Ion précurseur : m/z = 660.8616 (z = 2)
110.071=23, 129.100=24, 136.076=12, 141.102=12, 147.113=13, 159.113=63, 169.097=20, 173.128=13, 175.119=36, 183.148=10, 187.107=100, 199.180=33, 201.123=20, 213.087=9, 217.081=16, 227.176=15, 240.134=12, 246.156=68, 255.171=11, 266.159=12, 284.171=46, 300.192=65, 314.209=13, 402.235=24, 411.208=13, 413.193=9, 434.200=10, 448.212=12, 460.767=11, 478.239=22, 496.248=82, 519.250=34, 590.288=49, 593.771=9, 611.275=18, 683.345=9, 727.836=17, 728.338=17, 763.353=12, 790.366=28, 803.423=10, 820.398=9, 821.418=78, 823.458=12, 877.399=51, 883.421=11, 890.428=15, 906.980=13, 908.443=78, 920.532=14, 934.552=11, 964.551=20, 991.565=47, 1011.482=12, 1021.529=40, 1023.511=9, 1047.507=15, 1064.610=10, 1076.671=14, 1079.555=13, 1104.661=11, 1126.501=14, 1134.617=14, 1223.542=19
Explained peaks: y1 147.11 | y2 284.17 | y4 496.25 | y5 611.28 | y7 821.42 | y7^2+ 411.21 | y8 908.44 | y9 1021.53 | y10 1134.62 | b2 187.11 | b3 300.19 | y2-H2O 266.16 | y4-H2O 478.24 | y8-H2O 890.43 | b2-H2O 169.10 | a2 159.11 | internal-IS-CO 173.13 | internal-II-CO 199.18 | internal-IS 201.12 | internal-DP 213.09 | internal-II 227.18 | internal-IIS 314.21 | H immonium 110.07
Best hit: SVIISPLDPDHK (confidence 0.99)
Modified residues: none
Calculated mass: 1319.7085 Da
Mass error: +0.1 ppm
Intensity explained: 52%
Backbone bonds with an ion: 8 of 11
Precursor neutral mass: 1319.709 Da
Likely co-fragmented peptide: APAIRPGGTLGLSEAAASDAR (3+, m/z 661.02): y1 175.12 | b3 240.13 | y2 246.16 | y4 448.21 | y5 519.25 | y6 590.29 | y8 790.37 | y9 877.40 | b10 934.55 | b11 991.57 | y11 1047.51

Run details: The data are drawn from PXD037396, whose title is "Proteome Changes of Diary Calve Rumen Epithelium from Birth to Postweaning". The sample comes from Bos taurus. Recorded for this sample: strain: Holstein; material: rumen epithelium. Cleaved with trypsin. Tandem mass spectra were obtained on Q Exactive HF by means of HCD fragmentation.